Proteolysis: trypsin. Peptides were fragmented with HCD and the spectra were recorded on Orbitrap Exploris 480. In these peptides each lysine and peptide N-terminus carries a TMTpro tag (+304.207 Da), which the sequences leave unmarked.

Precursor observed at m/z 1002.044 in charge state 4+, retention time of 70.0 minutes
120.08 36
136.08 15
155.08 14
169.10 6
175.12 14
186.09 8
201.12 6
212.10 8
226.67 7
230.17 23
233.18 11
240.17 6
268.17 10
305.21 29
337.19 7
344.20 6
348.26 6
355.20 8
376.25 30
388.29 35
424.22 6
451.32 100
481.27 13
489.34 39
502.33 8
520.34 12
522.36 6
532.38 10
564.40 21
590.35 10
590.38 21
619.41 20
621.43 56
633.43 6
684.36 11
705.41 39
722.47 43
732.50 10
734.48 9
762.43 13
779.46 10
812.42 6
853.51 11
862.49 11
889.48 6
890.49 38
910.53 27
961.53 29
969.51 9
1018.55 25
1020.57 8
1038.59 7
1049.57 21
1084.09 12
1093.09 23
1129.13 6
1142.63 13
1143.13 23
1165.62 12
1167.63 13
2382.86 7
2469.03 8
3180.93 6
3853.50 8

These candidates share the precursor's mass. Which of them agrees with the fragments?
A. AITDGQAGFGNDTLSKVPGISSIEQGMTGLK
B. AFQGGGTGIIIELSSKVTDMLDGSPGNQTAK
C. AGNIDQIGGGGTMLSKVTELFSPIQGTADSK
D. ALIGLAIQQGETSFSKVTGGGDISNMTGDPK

Choice A (AITDGQAGFGNDTLSKVPGISSIEQGMTGLK).

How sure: high
Labelled peaks: 451.32 y(1), 621.43 y(3), 722.47 y(4), 489.34 b(2), 705.41 b(4), 890.49 b(6), 120.08 F immonium, 376.25 b(1), 961.53 b(7), 305.21 intact tag, 910.53 y(6), 1018.55 b(8), 1093.09 b(16)^2+, 1143.13 b(17)^2+ 13C, 564.40 y(2), 590.38 b(3), 619.41 internal SKV, 155.08 internal PG, 1167.63 y(8), 1142.63 b(17)^2+, 762.43 b(5), 1084.09 b(16)-H2O^2+, 520.34 internal SK, 1165.62 b(9), 853.51 y(5), 862.49 a(6), 532.38 internal KV, 268.17 internal PGI, 732.50 internal LSKV, 734.48 internal TLSK, 502.33 internal SK-H2O, 355.20 internal PGIS, 186.09 internal GQ, 1038.59 y(7), 348.26 a(1), 201.12 internal LS, 633.43 internal LSK